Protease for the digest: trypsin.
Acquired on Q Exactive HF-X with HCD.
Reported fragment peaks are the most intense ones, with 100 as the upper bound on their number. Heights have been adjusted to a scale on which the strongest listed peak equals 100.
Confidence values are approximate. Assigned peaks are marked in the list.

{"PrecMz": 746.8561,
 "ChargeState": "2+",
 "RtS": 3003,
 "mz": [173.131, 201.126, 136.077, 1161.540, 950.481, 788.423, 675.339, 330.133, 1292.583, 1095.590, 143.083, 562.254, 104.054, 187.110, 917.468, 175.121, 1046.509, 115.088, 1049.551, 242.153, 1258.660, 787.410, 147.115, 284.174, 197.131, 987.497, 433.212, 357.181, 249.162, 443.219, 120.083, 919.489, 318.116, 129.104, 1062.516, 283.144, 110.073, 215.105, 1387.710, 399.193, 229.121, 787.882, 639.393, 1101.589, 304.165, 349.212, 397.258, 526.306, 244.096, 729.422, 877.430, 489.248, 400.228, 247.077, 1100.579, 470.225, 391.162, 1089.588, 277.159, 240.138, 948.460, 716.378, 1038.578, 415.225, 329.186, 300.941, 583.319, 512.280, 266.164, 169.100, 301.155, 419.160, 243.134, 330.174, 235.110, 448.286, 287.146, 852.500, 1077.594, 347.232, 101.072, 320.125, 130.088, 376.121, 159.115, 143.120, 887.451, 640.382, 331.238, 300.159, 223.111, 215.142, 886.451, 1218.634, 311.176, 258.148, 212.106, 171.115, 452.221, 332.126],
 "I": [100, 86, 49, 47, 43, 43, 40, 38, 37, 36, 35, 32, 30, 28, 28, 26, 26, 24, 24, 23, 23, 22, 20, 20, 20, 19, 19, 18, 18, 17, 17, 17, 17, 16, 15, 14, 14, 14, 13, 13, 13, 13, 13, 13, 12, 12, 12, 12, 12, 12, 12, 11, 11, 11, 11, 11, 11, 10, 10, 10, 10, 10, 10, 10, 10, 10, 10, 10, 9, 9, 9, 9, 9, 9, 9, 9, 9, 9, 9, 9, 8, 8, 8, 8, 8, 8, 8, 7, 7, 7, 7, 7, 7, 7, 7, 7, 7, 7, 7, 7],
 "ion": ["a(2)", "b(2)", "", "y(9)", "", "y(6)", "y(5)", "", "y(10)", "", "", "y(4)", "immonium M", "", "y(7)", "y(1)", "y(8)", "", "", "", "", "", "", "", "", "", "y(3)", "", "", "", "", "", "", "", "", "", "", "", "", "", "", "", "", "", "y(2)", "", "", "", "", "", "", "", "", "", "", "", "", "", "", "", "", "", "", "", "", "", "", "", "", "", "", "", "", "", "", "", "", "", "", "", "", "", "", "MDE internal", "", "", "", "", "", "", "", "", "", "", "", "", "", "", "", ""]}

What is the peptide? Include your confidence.
  SLMDEELLEEER: 99%

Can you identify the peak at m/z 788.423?
The signal at m/z 788.423 corresponds to y(6), namely the last 6 residues (LLEEER), charge 1+.

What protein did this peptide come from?
ATP-dependent DNA helicase (pcrA, A0AB35FZY1, Leuconostoc gelidum), residues 591 to 602 (shared; other genes: 2).

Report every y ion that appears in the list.
y1, y2, y3, y4, y5, y6, y7, y8, y9 and y10.